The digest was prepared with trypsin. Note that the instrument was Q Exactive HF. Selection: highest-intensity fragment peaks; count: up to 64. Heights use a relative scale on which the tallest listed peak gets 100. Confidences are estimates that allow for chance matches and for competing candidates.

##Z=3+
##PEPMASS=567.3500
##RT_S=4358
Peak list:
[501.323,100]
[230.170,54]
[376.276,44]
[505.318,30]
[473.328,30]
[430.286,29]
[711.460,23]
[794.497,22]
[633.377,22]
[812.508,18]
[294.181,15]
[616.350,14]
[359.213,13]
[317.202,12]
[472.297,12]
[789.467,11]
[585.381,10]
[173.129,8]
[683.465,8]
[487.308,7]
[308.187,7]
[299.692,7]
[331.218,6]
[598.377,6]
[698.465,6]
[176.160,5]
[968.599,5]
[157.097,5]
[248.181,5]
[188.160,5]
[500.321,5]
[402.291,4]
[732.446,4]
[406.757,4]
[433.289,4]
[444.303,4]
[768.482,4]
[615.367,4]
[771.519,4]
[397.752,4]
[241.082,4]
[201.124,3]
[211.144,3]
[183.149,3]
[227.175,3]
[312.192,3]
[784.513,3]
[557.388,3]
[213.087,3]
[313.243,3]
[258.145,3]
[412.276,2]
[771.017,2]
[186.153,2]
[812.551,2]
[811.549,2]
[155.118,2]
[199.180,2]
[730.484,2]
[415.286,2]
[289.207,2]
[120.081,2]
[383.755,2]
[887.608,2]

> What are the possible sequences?
1) (tmt)-SLAPLTVGVQEK(tmt) | 0.99

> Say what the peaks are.
157.097 internal VG | 173.129 internal TV-CO | 183.149 internal PL-CO | 201.124 internal TV | 211.144 internal PL | 230.170 intact tag | 258.145 internal TVG | 289.207 a1 | 294.181 internal PLT-H2O | 308.187 y3-H2O++ | 312.192 internal PLT | 317.202 b1 | 376.276 y1 | 402.291 a2 | 412.276 b2-H2O | 430.286 b2 | 473.328 a3 | 487.308 y2-H2O | 501.323 b3 | 505.318 y2 | 598.377 b4 | 615.367 y3-H2O | 616.350 y3-NH3 | 633.377 y3 | 683.465 a5 | 711.460 b5 | 732.446 y4 | 784.513 a6 | 789.467 y5 | 794.497 b6-H2O | 812.508 b6 | 968.599 b8
Probable co-eluting peptide: (tmt)-ELILLGK(tmt)PK(tmt) (3+), giving 472.297 b2 | 585.381 b3 | 698.465 b4 | 811.549 b5 | 887.608 y4